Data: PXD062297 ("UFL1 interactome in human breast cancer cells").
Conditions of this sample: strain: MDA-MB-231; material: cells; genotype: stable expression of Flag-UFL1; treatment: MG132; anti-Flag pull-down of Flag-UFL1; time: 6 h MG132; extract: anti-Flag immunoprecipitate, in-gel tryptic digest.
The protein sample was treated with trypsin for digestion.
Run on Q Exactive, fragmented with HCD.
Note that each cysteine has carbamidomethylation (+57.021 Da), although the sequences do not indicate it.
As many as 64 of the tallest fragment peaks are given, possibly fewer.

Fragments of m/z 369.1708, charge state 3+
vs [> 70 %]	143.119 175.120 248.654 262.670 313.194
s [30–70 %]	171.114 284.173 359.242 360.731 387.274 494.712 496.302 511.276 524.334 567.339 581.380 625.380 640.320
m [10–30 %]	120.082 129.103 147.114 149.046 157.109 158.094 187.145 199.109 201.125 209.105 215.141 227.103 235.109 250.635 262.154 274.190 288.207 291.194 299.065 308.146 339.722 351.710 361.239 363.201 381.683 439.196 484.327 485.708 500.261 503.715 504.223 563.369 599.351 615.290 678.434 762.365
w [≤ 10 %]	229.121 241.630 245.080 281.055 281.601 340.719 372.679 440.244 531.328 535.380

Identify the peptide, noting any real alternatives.
  VEDFDHTSR, 99%

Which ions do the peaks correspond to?
120.082  F immonium
157.109  y1-H2O
158.094  y1-NH3
175.120  y1
201.125  a2
229.121  b2
241.630  y4-H2O^2
250.635  y4^2
262.154  y2
308.146  y5^2
363.201  y3
372.679  y6-H2O^2
381.683  y6^2
439.196  y7^2
494.712  y8-H2O^2
500.261  y4
503.715  y8^2
615.290  y5
762.365  y6

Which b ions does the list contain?
b2.